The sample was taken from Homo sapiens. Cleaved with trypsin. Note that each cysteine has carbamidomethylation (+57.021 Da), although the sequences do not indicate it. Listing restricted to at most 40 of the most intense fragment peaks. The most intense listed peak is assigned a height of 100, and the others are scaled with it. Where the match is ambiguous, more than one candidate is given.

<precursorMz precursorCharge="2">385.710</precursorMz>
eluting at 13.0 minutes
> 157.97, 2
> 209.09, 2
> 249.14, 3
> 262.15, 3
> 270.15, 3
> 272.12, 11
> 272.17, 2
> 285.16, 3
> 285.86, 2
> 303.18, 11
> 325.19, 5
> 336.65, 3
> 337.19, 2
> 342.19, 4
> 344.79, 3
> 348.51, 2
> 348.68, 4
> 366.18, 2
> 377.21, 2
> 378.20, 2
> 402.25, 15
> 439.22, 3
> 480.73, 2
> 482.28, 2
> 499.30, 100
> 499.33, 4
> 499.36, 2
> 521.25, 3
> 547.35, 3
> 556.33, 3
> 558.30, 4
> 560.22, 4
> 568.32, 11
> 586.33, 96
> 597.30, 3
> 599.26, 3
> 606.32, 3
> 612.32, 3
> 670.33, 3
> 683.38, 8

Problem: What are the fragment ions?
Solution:
272.12 → b3
303.18 → y2
342.19 → y6++
402.25 → y3
499.30 → y4
568.32 → y5-H2O
586.33 → y5
683.38 → y6

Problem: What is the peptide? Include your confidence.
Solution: SPSPVQR
Confidence: near certain, 99%

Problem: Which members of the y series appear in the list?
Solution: y2, y3, y4, y5 and y6.